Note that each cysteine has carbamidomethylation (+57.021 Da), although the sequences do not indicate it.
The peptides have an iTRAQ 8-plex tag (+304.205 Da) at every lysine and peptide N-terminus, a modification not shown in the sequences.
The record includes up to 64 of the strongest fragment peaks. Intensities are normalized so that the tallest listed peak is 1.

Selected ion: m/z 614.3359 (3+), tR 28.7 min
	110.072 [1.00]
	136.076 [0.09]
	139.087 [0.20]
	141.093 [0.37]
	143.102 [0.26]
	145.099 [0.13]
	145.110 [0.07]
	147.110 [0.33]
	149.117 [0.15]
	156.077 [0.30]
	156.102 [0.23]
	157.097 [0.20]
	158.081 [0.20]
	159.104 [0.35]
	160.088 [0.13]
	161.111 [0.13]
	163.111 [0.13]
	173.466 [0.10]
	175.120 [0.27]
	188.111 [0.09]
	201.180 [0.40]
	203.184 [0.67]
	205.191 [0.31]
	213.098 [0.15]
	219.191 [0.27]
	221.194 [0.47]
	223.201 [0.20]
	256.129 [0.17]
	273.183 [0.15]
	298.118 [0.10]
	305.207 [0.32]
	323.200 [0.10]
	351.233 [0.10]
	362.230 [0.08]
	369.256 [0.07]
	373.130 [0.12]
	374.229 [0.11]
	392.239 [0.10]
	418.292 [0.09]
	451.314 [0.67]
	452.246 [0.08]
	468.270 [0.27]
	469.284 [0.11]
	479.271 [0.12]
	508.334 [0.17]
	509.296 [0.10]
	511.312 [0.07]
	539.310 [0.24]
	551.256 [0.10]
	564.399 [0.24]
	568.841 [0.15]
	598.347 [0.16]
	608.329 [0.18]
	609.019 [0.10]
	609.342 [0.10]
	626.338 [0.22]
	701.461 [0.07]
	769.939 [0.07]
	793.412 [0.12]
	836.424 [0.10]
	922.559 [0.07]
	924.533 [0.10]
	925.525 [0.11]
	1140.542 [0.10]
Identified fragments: 110.072 [imm H], 305.207 [cleaved tag], 351.233 [y3++], 392.239 [b1], 451.314 [y1], 479.271 [b2], 564.399 [y2], 598.347 [a3], 608.329 [y9++], 626.338 [b3], 701.461 [y3], 1140.542 [b9]
Proposed sequence: SSFPSGGSEHLK
Chance of being right: 0.99
PTMs: only the fixed ones; Formula: C67[13C]14H129N21[15N]2O25; Theoretical neutral mass: 1839.9940 Da; Explained intensity: 26%; Termini: one end was not made by the enzyme; Stretches of unproven order: P4-E9

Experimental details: Species: Sus scrofa domesticus. Sample conditions: run type: fraction series; strain: Duroc x Landrace x Large White crossbred; material: longissimus dorsi skeletal muscle; multiplexed diets: control (1.31% lysine), lysine deficiency (0.83% lysine), lysine rescue, pooled reference; fraction: 12. The proteins had been digested by trypsin. Instrument: Orbitrap Fusion (fragmentation by HCD).